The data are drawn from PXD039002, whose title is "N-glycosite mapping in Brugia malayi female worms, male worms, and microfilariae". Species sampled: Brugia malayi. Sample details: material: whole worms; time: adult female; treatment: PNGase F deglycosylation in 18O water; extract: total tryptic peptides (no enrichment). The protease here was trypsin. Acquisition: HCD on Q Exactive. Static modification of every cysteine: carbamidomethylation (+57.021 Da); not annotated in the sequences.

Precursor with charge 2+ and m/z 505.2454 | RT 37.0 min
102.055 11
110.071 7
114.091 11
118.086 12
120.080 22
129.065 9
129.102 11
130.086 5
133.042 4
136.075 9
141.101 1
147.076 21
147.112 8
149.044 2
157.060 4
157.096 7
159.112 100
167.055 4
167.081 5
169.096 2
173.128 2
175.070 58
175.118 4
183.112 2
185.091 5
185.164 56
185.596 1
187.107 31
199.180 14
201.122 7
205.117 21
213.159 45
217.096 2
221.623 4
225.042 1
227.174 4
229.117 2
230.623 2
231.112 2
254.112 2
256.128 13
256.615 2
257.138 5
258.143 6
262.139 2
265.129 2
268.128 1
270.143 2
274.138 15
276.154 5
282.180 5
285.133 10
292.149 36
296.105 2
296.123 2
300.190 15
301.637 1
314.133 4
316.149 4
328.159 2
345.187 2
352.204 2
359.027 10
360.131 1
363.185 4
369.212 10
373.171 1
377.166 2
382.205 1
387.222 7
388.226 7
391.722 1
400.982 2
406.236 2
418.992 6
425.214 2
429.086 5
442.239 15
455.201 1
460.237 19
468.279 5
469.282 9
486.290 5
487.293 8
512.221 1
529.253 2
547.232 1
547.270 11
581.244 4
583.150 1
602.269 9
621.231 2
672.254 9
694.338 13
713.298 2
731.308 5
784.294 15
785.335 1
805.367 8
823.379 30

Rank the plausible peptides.
SVEFSPSEK [99%]

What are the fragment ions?
- a2, 159.112
- b2, 187.107
- y7, 823.379
- imm F, 120.080
- y4, 460.237
- y5^2+, 274.138
- y6, 694.338
- imm E, 102.055
- y1-H2O, 129.102
- y5, 547.270
- y1, 147.112
- y7-H2O, 805.367
- y2-H2O, 258.143
- y2, 276.154
- y1-NH3, 130.086
- b3, 316.149
- int PSE, 314.133
- y3, 363.185
- int PSE-H2O, 296.123
- b2-H2O, 169.096
- y4^2+, 230.623

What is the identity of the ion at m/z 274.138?
mz=274.138; ion=y5^2+; description=the last 5 residues (SPSEK), charge 2+